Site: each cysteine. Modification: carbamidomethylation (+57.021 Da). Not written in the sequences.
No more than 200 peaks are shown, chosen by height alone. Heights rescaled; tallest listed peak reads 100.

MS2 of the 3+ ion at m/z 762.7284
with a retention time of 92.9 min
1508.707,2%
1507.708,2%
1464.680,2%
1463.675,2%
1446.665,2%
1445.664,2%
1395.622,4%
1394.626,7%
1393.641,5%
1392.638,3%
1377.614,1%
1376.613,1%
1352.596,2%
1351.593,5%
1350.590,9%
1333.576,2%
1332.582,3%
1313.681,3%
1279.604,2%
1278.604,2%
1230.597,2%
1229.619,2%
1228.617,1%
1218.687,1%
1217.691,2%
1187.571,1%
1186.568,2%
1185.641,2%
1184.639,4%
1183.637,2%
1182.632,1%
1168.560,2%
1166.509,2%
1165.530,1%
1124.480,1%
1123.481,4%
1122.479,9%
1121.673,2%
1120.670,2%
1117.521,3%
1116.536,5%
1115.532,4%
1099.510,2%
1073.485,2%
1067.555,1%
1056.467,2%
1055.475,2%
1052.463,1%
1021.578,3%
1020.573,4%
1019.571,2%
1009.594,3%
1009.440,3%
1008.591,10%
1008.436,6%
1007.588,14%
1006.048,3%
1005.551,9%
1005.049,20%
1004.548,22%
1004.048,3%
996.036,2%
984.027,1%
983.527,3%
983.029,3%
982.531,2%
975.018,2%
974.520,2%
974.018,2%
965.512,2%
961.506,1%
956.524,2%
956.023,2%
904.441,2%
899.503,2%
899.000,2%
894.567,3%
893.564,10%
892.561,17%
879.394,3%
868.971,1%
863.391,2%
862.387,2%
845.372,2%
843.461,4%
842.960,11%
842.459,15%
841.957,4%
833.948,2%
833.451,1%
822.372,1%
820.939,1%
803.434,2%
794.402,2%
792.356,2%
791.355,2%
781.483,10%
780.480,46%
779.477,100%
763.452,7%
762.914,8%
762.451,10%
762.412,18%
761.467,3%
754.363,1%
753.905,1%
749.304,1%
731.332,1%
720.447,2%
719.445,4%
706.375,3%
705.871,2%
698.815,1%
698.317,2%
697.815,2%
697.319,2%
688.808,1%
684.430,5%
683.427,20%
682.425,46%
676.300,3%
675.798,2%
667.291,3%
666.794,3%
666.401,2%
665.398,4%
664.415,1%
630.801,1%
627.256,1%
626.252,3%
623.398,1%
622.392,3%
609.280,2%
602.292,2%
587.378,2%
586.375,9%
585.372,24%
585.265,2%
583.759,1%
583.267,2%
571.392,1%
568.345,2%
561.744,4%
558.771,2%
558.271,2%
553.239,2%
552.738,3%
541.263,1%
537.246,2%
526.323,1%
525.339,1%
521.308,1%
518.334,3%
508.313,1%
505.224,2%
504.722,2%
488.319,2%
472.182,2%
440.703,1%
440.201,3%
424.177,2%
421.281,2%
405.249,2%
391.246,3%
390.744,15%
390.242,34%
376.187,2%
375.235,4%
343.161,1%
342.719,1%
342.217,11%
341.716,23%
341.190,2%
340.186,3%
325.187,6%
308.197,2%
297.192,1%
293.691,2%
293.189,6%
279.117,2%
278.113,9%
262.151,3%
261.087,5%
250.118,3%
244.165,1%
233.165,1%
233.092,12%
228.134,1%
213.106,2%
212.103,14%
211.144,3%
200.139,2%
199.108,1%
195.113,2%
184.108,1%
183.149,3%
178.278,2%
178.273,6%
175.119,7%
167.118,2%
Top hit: YNPNLPVTENIDLPPPLLSR, carrying an aluminium ion in place of three protons (+23.958 Da) at an undetermined site 90%
Protein match: DNA replication licensing factor MCM4 (MCM4, P30665); Observed mass: 2285.163 Da
Ions assigned: y(1) +R = 175.119; y(2) +S = 262.151; y(3) +L = 375.235; y(4) +L = 488.319; y(5) +P = 585.372; y(5)++ = 293.189; y(6) +P = 682.425; y(6)++ = 341.716; y(7) +P = 779.477; y(7)++ = 390.242; y(8) +L = 892.561; y(9) +D = 1007.588; y(10) +I = 1120.670; b(2) +YN = 278.113; b(5) +PNL = 602.292; b(9) = 1052.463; b(10) +N = 1166.509; b(12) +ID = 1394.626; b(13) +L = 1507.708; y(5)-NH3 = 568.345; y(6)-H2O = 664.415; y(6)-NH3 = 665.398; y(11)-NH3 = 1217.691; y(15)-H2O++ = 833.948; y(18)-H2O++ = 996.036; b(2)-NH3 = 261.087; b(4)-NH3 = 472.182; b(5)-NH3 = 585.265; b(12)-H2O = 1376.613; a(2) = 250.118; internal PP-CO = 167.118; internal LP-CO = 183.149; internal NP-CO = 184.108; internal PP = 195.113; internal NL-CO = 200.139; internal LP = 211.144; internal NP = 212.103; internal NL = 228.134; internal LPP = 308.197; internal PNL = 325.187; internal NID = 343.161; internal LPPP = 405.249; internal PPLL = 421.281; internal PPLLS = 508.313; internal PPPLL = 518.334; internal PNLPV = 521.308; internal NP iso1 = 213.106; b(2) iso1 = 279.117; y(5)++ iso1 = 293.691; y(6)++ iso1 = 342.217; y(6)++ iso2 = 342.719; y(7)++ iso1 = 390.744; y(7)++ iso2 = 391.246; y(5) iso1 = 586.375; y(5) iso2 = 587.378; y(6)-NH3 iso1 = 666.401; y(6) iso1 = 683.427; y(6) iso2 = 684.430; y(7) iso1 = 780.480; y(7) iso2 = 781.483; y(8) iso1 = 893.564; y(8) iso2 = 894.567; y(9) iso1 = 1008.591; y(9) iso2 = 1009.594; y(10) iso1 = 1121.673; y(11)-NH3 iso1 = 1218.687; b(12)-H2O iso1 = 1377.614; b(12) iso1 = 1395.622; b(13) iso1 = 1508.707

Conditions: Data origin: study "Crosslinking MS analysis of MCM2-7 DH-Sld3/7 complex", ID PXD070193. The sample analysed here came from Saccharomyces cerevisiae. Digestion enzyme: trypsin. MS instrument: Orbitrap Fusion Lumos.